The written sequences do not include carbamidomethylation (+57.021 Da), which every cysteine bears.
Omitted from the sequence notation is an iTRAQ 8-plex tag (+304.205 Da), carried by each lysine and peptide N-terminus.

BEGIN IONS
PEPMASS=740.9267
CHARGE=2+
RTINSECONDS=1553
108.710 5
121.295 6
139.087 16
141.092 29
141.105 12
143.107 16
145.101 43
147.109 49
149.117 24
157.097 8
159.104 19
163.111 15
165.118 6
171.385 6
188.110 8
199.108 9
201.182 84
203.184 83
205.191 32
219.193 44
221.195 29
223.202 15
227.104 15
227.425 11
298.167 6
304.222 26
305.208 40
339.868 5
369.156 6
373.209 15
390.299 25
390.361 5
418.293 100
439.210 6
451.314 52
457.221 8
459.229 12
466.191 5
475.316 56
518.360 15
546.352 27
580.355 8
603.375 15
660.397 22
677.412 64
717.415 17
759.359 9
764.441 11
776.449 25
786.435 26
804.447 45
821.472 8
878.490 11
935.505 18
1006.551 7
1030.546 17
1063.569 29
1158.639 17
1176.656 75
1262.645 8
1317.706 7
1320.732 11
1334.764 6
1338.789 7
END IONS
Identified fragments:
mz,ion
305.208,cleaved tag
390.299,a1+
418.293,b1+
451.314,y1+
475.316,b2+
518.360,a3+
546.352,b3+
580.355,y2+
603.375,b4+
660.397,b5+
677.412,y3+
717.415,b6+
764.441,y4+
776.449,a7+
786.435,b7-H2O+
804.447,b7+
821.472,y5+
878.490,y6+
935.505,y7+
1006.551,y8+
1030.546,b9+
1063.569,y9+
Proposed sequence: LGAGGGSPEK (99%)
Chemical formula: C50[13C]14H109N17[15N]2O20
Calculated mass: 1479.8507 Da
Matched intensity: 44%
Bonds covered: 9 of 9
From protein: E3 ubiquitin-protein ligase CHIP (STUB1, A0A452E6Z8)
Neutral mass: 1479.839 Da
Stretches of unproven order: none

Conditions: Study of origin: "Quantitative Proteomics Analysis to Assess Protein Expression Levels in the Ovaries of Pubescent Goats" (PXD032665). organism=Capra hircus. Sample details: strain: Anhui white goat; material: ovary; itraq mix: prepubertal and pubertal ovaries. Digestion enzyme: trypsin. The experiment used Q Exactive HF as its mass spectrometer.